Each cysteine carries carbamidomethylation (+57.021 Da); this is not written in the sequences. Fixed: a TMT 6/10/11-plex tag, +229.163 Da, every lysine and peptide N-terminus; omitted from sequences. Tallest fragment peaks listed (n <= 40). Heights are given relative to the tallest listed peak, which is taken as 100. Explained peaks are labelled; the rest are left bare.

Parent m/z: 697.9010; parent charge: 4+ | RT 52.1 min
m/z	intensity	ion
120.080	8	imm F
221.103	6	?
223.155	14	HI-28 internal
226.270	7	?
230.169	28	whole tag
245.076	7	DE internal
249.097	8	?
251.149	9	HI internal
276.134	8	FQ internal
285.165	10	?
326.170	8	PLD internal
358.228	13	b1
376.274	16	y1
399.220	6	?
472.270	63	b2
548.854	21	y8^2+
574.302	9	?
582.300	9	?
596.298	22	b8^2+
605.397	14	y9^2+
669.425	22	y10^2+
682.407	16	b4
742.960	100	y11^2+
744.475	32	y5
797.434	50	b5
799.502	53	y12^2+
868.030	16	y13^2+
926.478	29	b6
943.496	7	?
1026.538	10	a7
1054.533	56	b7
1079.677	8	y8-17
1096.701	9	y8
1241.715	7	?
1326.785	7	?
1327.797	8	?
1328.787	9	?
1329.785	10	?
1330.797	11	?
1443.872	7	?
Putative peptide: QNPLDEQHIFQLPVRPTAVK, probability 99%
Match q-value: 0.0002
Species: Homo sapiens
Precursor neutral mass: 2787.575 Da

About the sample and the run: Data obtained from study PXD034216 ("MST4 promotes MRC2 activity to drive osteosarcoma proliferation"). Species: Homo sapiens. Sample details: strain: SaOS-2; material: osteosarcoma cells; tmt mix: MST4 overexpression and empty vector control, three replicates each. Protein cleavage by trypsin. Instrument = Orbitrap Fusion; fragmentation = HCD.